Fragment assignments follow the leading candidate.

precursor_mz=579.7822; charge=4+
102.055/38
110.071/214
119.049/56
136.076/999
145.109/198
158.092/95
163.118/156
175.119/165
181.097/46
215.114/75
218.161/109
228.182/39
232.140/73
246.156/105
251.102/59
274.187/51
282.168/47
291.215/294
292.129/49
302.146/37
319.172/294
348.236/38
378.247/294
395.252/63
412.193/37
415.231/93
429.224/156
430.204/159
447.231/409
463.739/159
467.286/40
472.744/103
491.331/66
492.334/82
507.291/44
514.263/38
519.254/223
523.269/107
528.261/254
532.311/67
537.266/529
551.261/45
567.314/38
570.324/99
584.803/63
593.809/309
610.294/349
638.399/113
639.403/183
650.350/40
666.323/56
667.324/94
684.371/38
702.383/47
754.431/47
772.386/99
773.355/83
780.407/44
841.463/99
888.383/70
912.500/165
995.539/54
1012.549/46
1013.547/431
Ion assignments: 175.119 is y1 +R, 232.140 is y2 +G, 319.172 is y3 +S, 447.231 is y4 +Q, 610.294 is y5 +Y, 773.355 is y6 +Y, 888.383 is y7 +D, 282.168 is b1 +[iTRAQ4plex]-H, 395.252 is b2 +L, 532.311 is b3 +H, 429.224 is b6^2+ +STH, 472.744 is b7^2+ +S, 537.266 is b8^2+ +E, 593.809 is b9^2+ +L, 650.350 is b10^2+ +L, 772.386 is b12^2+ +ED, 158.092 is y1-NH3, 215.114 is y2-NH3, 302.146 is y3-NH3, 430.204 is y4-NH3, 702.383 is b5-H2O, 463.739 is b7-H2O^2+, 528.261 is b8-H2O^2+, 584.803 is b9-H2O^2+, 292.129 is internal-YQ, 102.055 is imm. E, 110.071 is imm. H, 136.076 is imm. Y, 145.109 is tag ion
Potential peptides: {"[iTRAQ4plex]-HLHSTHSELLEDYYQSGR": "very strong, 99%"}
Modifications: an iTRAQ 4-plex tag on the N-terminus; Formula: C98[13C]3H150N29[15N]O33; Calculated mass: 2315.1053 Da; Error: -2.4 ppm; Matched intensity: 60%; Protein: ATP-binding cassette sub-family D member 3 (Abcd3, P55096); Protein positions: 345-362; Order not fixed by the main ion series: S4-H6

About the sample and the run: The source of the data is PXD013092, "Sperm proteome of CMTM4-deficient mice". Organism: Mus musculus. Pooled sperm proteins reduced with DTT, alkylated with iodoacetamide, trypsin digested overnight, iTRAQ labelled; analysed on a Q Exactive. Conditions of this sample: material: sperm; itraq mix: Cmtm4 knockout and wild type. Digested with trypsin. MS used: Q Exactive.